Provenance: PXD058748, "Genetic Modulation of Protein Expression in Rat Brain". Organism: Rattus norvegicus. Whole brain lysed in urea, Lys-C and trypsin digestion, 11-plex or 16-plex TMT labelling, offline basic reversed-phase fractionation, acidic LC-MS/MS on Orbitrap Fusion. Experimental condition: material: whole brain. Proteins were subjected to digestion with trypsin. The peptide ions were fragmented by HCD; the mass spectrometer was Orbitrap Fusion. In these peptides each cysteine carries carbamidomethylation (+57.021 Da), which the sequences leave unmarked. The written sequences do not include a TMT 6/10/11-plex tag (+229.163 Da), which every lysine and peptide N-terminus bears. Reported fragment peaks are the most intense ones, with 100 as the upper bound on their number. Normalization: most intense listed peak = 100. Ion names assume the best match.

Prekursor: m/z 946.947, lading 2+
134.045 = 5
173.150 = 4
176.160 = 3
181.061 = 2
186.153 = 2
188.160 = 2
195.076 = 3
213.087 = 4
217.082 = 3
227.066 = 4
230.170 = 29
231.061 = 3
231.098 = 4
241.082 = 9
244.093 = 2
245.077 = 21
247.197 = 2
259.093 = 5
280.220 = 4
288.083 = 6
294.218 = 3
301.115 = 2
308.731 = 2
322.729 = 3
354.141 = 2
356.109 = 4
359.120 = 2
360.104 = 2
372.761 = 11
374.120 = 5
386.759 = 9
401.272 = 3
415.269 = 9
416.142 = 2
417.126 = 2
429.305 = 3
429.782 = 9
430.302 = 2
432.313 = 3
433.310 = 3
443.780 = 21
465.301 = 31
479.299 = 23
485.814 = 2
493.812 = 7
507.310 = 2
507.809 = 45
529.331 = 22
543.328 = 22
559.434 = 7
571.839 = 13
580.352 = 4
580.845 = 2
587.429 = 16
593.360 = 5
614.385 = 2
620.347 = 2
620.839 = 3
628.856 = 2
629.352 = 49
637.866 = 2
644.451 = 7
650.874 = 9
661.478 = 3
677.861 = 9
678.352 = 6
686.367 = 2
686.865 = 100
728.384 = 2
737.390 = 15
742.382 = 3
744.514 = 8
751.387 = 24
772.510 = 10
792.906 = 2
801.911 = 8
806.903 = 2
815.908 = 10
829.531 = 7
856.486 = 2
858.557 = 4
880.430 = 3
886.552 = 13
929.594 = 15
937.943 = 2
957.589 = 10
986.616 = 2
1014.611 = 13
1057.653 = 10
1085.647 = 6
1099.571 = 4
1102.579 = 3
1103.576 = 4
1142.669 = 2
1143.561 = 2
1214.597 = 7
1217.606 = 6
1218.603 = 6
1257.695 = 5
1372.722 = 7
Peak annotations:
686.865  b11++
629.352  b10++
507.809  b7++
230.170  tag ion
751.387  b12++
543.328  b8++
245.077  y2-H2O+
587.429  b1+
929.594  a6+
886.552  b5+
571.839  b9++
1014.611  b7+
815.908  b13++
772.510  b3+
957.589  b6+
1057.653  a8+
241.082  internal EE-H2O
677.861  b11-H2O++
744.514  a3+
559.434  a1+
829.531  b4+
1372.722  b11+
644.451  b2+
1085.647  b8+
678.352  b11-NH3++
288.083  internal GDD
1257.695  b10+
259.093  internal EE
134.045  y1+
374.120  y3-H2O+
858.557  a5+
231.098  internal EE-CO
742.382  b12-H2O++
620.839  b10-NH3++
880.430  b14++
231.061  internal DD
986.616  a7+
620.347  b10-H2O++
1142.669  b9+
359.120  internal AGDD
937.943  parent-H2O++
244.093  internal AGD
360.104  internal DDE
806.903  b13-H2O++
301.115  internal GAGD
417.126  internal GDDE
Plausible peptides:
* KGQGGAGAGDDEEED - high, 99%
Mods: only the fixed ones
Formula: C70[13C]8H123N19[15N]2O33
Calculated monoisotopic mass: 1891.8801 Da
Bonds covered: 14 of 14
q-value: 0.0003
Observed mass: 1891.879 Da
Residues the ladder does not order: none